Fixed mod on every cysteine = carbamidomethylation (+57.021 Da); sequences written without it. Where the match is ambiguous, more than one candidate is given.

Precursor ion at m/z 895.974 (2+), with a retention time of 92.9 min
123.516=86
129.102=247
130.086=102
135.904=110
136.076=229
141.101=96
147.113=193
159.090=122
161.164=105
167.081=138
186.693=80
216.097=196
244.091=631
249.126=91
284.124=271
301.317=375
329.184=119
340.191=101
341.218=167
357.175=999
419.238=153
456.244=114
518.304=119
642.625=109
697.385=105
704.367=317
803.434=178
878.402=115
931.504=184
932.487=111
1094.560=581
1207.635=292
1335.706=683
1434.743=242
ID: NELVQLYQVGEVRPF
Estimated probability: 0.99
Modifications: none
Bonds covered: 10 of 14
From protein: Beta-1,4-glucuronyltransferase 1 (B4GAT1, O43505)
Organism: Homo sapiens
Observed mass: 1789.933 Da
Termini: one end was not made by the enzyme
Residues whose order the peaks leave open: N1-E2, G10-E11, R13-F15
Assignments:
123.516=86 "?"
129.102=247 "?"
130.086=102 "?"
135.904=110 "?"
136.076=229 "Imm-Y"
141.101=96 "?"
147.113=193 "?"
159.090=122 "?"
161.164=105 "?"
167.081=138 "?"
186.693=80 "?"
216.097=196 "a2"
244.091=631 "b2"
249.126=91 "?"
284.124=271 "?"
301.317=375 "?"
329.184=119 "a3"
340.191=101 "?"
341.218=167 "int. LVQ"
357.175=999 "b3"
419.238=153 "y3"
456.244=114 "b4"
518.304=119 "y4"
642.625=109 "?"
697.385=105 "b6"
704.367=317 "y6"
803.434=178 "y7"
878.402=115 "?"
931.504=184 "y8"
932.487=111 "?"
1094.560=581 "y9"
1207.635=292 "y10"
1335.706=683 "y11"
1434.743=242 "?"

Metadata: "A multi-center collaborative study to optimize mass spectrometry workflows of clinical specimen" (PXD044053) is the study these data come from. organism=Homo sapiens. Pooled plasma or CSF digested with lab-specific protocols (in-gel, in-solution, SP3, PreOmics kits; trypsin or LysC-trypsin), iRT peptides spiked; nano/micro-flow LC on Orbitrap (Exploris, Q Exactive HF/HF-X) or timsTOF, DDA and DIA, ten replicates per setup. Digestion was done with trypsin. Dissociation method: HCD.